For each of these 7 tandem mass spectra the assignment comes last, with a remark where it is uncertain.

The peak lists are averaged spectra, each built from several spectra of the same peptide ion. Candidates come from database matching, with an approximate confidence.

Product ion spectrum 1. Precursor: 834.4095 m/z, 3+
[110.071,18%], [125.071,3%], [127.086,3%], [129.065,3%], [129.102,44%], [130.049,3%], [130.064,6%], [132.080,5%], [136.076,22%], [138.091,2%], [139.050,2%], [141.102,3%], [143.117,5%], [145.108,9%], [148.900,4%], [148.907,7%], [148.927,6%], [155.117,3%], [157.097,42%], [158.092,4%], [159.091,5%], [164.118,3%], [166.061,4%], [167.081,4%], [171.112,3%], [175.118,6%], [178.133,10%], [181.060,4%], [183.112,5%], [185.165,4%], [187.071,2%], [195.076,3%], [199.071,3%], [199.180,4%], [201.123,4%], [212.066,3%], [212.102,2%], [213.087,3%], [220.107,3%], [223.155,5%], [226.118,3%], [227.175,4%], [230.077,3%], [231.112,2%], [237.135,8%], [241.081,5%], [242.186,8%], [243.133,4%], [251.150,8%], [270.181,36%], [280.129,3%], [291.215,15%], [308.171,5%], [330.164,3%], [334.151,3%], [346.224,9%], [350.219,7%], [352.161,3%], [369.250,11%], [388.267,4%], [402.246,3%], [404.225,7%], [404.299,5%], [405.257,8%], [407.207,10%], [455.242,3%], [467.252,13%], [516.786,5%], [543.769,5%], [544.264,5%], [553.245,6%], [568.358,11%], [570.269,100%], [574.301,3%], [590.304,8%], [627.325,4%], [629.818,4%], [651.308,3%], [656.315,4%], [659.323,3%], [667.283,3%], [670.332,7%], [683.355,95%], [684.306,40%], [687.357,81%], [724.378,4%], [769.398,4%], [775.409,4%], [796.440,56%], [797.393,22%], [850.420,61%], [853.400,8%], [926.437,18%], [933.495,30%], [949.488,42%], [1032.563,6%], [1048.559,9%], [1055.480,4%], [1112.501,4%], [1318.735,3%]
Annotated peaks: 175.118 = y1 +R, 407.207 = y3 +MT, 683.355 = y5 +IY, 796.440 = y6 +I, 933.495 = y7 +H, 467.252 = y7 2+, 1032.563 = y8 +V, 516.786 = y8 2+, 574.301 = y9 2+ +D, 308.171 = b1 +[iTRAQ4plex]-Y, 455.242 = b2 +F, 570.269 = b3 +D, 684.306 = b4 +N, 797.393 = b5 +L, 926.437 = b6 +E, 1055.480 = b7 +E, 1112.501 = b8 +G, 853.400 = b13 2+, 158.092 = y1-NH3, 553.245 = y4-NH3, 629.818 = y10-H2O 2+, 667.283 = b4-NH3, 656.315 = a4, 769.398 = a5, 143.117 = int. GL-CO, 171.112 = int. GL, 187.071 = int. EG, 199.180 = int. II-CO, 223.155 = int. HI-CO, 227.175 = int. II, 230.077 = int. DN, 237.135 = int. VH, 243.133 = int. LE, 251.150 = int. HI, 350.219 = int. VHI, 352.161 = int. DVH, 110.071 = imm H, 136.076 = imm Y, 145.108 = whole tag
Best hit: [iTRAQ4plex]-YFDNLEEGLEDVHIIYMTR, almost certain, 99%

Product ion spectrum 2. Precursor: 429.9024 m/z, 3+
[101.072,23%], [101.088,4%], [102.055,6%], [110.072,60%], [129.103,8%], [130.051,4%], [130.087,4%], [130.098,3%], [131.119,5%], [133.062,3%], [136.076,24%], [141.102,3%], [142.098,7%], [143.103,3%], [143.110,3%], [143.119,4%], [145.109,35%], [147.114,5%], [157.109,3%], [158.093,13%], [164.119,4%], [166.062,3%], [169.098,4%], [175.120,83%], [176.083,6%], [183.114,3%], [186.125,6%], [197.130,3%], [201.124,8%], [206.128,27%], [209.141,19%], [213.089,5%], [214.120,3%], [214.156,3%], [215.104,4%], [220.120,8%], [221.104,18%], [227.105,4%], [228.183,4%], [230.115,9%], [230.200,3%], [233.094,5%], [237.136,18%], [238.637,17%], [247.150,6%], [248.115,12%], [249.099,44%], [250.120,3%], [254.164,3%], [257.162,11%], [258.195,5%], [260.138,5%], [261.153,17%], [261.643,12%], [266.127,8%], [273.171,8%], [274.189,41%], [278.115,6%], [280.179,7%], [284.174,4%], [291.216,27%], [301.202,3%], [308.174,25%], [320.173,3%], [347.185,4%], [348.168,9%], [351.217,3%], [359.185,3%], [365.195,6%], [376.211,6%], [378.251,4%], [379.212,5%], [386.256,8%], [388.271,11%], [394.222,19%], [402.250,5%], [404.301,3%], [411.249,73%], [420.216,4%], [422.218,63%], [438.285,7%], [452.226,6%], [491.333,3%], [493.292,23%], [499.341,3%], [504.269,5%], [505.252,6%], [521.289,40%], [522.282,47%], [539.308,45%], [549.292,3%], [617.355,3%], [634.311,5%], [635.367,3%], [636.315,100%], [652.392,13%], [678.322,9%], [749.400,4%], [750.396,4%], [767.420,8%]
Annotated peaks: 175.120 = y1 +R, 274.189 = y2 +V, 411.249 = y3 +H, 206.128 = y3 2+, 539.308 = y4 +Q, 652.392 = y5 +I, 767.420 = y6 +D, 308.174 = b1 +[iTRAQ4plex]-Y, 422.218 = b2 +N, 521.289 = b3 +V, 636.315 = b4 +D, 749.400 = b5 +I, 157.109 = y1-H2O, 158.093 = y1-NH3, 257.162 = y2-NH3, 522.282 = y4-NH3, 261.643 = y4-NH3 2+, 635.367 = y5-NH3, 750.396 = y6-NH3, 280.179 = a1, 394.222 = a2, 493.292 = a3, 186.125 = int. NV-CO, 209.141 = int. HV-CO, 214.120 = int. NV, 215.104 = int. VD, 237.136 = int. HV, 266.127 = int. QH, 365.195 = int. QHV, 379.212 = int. IQH, 101.072 = imm Q, 110.072 = imm H, 136.076 = imm Y, 145.109 = whole tag
Best hit: [iTRAQ4plex]-YNVDIQHVR, almost certain, 99%

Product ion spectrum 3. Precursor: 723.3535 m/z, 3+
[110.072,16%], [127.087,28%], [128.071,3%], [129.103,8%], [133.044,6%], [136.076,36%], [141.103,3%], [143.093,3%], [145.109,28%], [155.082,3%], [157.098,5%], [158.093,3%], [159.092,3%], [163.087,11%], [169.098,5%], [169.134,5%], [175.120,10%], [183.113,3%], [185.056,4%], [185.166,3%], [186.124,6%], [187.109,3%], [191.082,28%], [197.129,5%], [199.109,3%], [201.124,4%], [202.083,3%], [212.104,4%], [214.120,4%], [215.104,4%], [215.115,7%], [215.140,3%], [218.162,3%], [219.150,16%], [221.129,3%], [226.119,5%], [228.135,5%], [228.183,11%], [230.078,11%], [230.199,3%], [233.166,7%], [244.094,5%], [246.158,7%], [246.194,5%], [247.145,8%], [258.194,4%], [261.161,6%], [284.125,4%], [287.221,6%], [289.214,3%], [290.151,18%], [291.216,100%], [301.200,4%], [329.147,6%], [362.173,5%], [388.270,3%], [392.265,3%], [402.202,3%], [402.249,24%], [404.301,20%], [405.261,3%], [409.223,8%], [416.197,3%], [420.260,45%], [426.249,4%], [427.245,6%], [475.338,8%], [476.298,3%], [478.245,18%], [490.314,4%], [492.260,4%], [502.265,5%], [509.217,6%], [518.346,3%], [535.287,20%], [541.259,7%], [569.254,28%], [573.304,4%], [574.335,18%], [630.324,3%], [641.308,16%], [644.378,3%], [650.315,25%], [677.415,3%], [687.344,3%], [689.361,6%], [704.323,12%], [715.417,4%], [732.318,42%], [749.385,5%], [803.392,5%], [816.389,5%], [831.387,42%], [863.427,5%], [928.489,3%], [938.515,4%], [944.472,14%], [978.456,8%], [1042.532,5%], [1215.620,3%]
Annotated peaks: 291.216 = y1 +K[iTRAQ4plex], 420.260 = y2 +E, 535.287 = y3 +D, 650.315 = y4 +D, 749.385 = y5 +V, 863.427 = y6 +N, 978.456 = y7 +D, 246.158 = b1 +[iTRAQ4plex]-T, 409.223 = b2 +Y, 569.254 = b3 +C[Carbamidomethyl], 732.318 = b4 +Y, 831.387 = b5 +V, 944.472 = b6 +I, 402.249 = y2-H2O, 218.162 = a1, 541.259 = a3, 704.323 = a4, 803.392 = a5, 186.124 = int. NV-CO, 187.109 = int. VD-CO, 202.083 = int. DN-CO, 214.120 = int. NV, 215.104 = int. VD, 219.150 = int. FV-CO, 230.078 = int. DN, 233.166 = int. IF-CO, 247.145 = int. FV, 261.161 = int. IF, 329.147 = int. VDN, 362.173 = int. FVD, 133.044 = imm C(cam), 136.076 = imm Y, 145.109 = whole tag
Best hit: [iTRAQ4plex]-TYC[Carbamidomethyl]YVIFVDNVDDEK[iTRAQ4plex], almost certain, 99%

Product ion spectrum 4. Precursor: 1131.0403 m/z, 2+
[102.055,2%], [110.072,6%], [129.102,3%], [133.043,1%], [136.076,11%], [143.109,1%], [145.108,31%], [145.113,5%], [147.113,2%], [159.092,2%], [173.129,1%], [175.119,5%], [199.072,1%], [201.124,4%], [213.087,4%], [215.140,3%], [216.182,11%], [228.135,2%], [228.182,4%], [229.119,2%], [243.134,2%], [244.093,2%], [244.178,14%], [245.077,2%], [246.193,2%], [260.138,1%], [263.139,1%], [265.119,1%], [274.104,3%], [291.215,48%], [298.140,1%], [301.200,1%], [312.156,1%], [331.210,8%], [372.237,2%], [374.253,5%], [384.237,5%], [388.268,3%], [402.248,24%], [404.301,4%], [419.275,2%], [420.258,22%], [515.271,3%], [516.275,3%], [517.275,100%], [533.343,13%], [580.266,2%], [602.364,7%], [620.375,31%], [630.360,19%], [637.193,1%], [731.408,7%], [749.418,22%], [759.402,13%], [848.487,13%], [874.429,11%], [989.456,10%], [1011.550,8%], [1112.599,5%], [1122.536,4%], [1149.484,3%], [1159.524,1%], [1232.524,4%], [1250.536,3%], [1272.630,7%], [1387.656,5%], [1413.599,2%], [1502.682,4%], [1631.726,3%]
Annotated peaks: 291.215 = y1 +K[iTRAQ4plex], 420.258 = y2 +E, 533.343 = y3 +L, 620.375 = y4 +S, 749.418 = y5 +E, 848.487 = y6 +V, 1011.550 = y7 +Y, 1112.599 = y8 +T, 1272.630 = y9 +C[Carbamidomethyl], 1387.656 = y10 +D, 1502.682 = y11 +D, 1631.726 = y12 +E, 244.178 = b1 +[iTRAQ4plex]-V, 331.210 = b2 +S, 402.248 = b3 +A, 517.275 = b4 +D, 630.360 = b5 +I, 759.402 = b6 +E, 874.429 = b7 +D, 989.456 = b8 +D, 1149.484 = b9 +C[Carbamidomethyl], 1250.536 = b10 +T, 1413.599 = b11 +Y, 602.364 = y4-H2O, 731.408 = y5-H2O, 384.237 = b3-H2O, 1232.524 = b10-H2O, 216.182 = a1, 374.253 = a3, 1122.536 = p-NH3 2+, 173.129 = int. SL-CO, 201.124 = int. SL, 215.140 = int. IE-CO, 229.119 = int. DI, 243.134 = int. IE, 245.077 = int. ED, 263.139 = int. YV, 265.119 = int. TY, 274.104 = int. SAD, 102.055 = imm E, 133.043 = imm C(cam), 136.076 = imm Y, 145.108 = whole tag
Best hit: [iTRAQ4plex]-VSADIEDDC[Carbamidomethyl]TYVESLEK[iTRAQ4plex], almost certain, 99%

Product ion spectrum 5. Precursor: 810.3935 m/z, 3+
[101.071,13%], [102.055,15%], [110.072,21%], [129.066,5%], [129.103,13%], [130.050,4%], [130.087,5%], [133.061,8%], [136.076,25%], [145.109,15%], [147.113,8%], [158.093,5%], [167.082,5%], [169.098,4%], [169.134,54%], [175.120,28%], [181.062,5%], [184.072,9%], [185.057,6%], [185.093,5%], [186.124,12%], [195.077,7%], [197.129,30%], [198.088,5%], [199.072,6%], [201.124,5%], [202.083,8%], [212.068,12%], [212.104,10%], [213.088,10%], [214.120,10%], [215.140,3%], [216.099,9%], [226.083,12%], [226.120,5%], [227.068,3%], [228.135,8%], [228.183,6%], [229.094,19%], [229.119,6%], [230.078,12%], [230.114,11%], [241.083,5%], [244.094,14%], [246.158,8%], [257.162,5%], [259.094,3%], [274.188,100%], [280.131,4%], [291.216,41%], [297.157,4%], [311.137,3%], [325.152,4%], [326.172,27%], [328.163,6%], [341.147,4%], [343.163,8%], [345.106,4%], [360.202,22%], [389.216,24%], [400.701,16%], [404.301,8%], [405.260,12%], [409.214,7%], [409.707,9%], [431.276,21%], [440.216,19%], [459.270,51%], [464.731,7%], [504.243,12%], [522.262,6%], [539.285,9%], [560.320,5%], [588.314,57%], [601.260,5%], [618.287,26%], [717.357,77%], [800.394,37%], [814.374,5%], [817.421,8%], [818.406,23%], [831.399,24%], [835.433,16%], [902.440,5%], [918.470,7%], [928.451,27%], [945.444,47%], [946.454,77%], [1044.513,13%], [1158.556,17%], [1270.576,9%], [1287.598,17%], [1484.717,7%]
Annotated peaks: 175.120 = y1 +R, 274.188 = y2 +V, 389.216 = y3 +D, 504.243 = y4 +D, 618.287 = y5 +N, 831.399 = y7 +NV, 945.444 = y8 +N, 1044.513 = y9 +V, 1158.556 = y10 +N, 1287.598 = y11 +E, 246.158 = b1 +[iTRAQ4plex]-T, 360.202 = b2 +N, 459.270 = b3 +V, 588.314 = b4 +E, 717.357 = b5 +E, 818.406 = b6 +T, 158.093 = y1-NH3, 257.162 = y2-NH3, 601.260 = y5-NH3, 814.374 = y7-NH3, 1270.576 = y11-NH3, 800.394 = b6-H2O, 928.451 = b7-H2O, 431.276 = a3, 560.320 = a4, 169.134 = int. PV-CO, 186.124 = int. NV-CO, 197.129 = int. PV, 201.124 = int. VE-CO, 202.083 = int. ND-CO, 212.104 = int. TQ-H2O, 214.120 = int. NV, 216.099 = int. EN-CO, 226.083 = int. EN-H2O, 226.120 = int. QP, 229.094 = int. NN, 229.119 = int. VE, 230.078 = int. ND, 230.114 = int. TQ, 241.083 = int. EE-H2O, 244.094 = int. EN, 259.094 = int. EE, 325.152 = int. NVE-H2O, 326.172 = int. PVE, 328.163 = int. NVN, 343.163 = int. NVE, 345.106 = int. NDD, 440.216 = int. PVEN, 539.285 = int. PVENV, 101.071 = imm Q, 102.055 = imm E, 145.109 = whole tag
Best hit: [iTRAQ4plex]-TNVEETQPVENVNNVNDDVR, almost certain, 99%

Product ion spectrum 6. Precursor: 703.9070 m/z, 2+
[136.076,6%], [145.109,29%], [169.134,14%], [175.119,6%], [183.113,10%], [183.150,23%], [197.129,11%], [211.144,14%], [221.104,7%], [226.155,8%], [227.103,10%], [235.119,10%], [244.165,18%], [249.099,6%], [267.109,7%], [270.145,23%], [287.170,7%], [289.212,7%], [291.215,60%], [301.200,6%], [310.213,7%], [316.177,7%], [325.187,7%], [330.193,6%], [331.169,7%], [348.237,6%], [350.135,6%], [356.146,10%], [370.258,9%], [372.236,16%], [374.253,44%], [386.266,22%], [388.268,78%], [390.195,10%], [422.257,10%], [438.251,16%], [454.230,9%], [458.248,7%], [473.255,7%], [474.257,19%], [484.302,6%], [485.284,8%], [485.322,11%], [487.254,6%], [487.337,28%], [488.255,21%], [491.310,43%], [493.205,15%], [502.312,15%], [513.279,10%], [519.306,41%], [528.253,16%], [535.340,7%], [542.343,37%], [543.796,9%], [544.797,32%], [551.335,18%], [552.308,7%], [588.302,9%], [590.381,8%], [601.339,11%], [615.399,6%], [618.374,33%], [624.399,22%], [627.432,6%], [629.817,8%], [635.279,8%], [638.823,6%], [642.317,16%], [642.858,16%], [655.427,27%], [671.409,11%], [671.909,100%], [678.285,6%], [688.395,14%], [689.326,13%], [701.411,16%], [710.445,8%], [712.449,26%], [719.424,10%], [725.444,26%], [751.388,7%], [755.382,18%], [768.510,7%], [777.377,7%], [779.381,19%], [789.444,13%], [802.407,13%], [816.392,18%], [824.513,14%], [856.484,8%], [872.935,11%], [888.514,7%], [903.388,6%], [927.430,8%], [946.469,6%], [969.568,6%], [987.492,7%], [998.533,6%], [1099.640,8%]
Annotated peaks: 291.215 = y1 +K[iTRAQ4plex], 438.251 = y2 +M[Oxidation], 551.335 = y3 +L, 688.395 = y4 +H, 789.444 = y5 +T, 888.514 = y6 +V, 372.236 = b3 +[iTRAQ4plex]-VAG, 519.306 = b4 +F, 618.374 = b5 +V, 719.424 = b6 +T, 856.484 = b7 +H, 969.568 = b8 +L, 485.284 = b8 2+, 374.253 = y2-CH4SO, 487.337 = y3-CH4SO, 624.399 = y4-CH4SO, 725.444 = y5-CH4SO, 824.513 = y6-CH4SO, 1099.640 = y9-CH4SO, 701.411 = b6-H2O, 491.310 = a4, 590.381 = a5, 671.909 = p-CH4SO 2+, 145.109 = whole tag
Best hit: [iTRAQ4plex]-VAGFVTHLM[Oxidation]K[iTRAQ4plex], almost certain, 99%

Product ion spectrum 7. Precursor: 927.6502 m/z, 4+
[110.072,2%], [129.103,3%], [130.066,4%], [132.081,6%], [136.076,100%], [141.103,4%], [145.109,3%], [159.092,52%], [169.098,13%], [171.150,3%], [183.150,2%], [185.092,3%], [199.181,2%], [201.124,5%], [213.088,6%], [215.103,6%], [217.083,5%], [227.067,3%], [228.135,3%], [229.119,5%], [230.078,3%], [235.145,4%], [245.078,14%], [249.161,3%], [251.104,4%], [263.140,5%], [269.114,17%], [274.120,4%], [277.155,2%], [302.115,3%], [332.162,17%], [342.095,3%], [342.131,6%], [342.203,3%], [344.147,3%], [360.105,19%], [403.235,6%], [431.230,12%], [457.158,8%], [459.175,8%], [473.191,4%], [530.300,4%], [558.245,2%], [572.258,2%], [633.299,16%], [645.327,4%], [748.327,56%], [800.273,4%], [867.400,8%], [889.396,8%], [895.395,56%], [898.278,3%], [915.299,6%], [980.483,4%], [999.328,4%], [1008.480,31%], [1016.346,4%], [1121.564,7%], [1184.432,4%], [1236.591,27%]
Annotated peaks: 269.114 = y2 +YS, 633.299 = b6, 748.327 = b7 +D, 895.395 = b8 +F, 1008.480 = b9 +I, 1121.564 = b10 +I, 1236.591 = b11 +D, 251.104 = y2-H2O, 867.400 = a8, 980.483 = a9, 141.103 = int. PA-CO, 169.098 = int. PA, 185.092 = int. PD-CO, 201.124 = int. ID-CO, 213.088 = int. PD, 215.103 = int. VD, 217.083 = int. DT, 227.067 = int. DE-H2O, 229.119 = int. ID, 230.078 = int. DN, 235.145 = int. YV-CO, 245.078 = int. DE, 249.161 = int. LY-CO, 263.140 = int. YV, 274.120 = int. DW-CO, 277.155 = int. LY, 302.115 = int. DW, 332.162 = int. PAY, 342.095 = int. DED-H2O, 342.131 = int. PDE, 342.203 = int. IID, 344.147 = int. VDE, 360.105 = int. DED, 431.230 = int. PAYV, 457.158 = int. PDED, 459.175 = int. VDED, 473.191 = int. DEDL, 530.300 = int. PAYVV, 645.327 = int. PAYVVD, 136.076 = imm Y, 159.092 = imm W, 145.109 = whole tag
Best hit: [iTRAQ4plex]-TGGTGDDFIIDWPDEDNNDDTPAYVVDEDLYS, about even, 60%; or another sequence or form, about even, 40%

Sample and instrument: The biological material was derived from Plasmodium falciparum. Fragmentation method: HCD.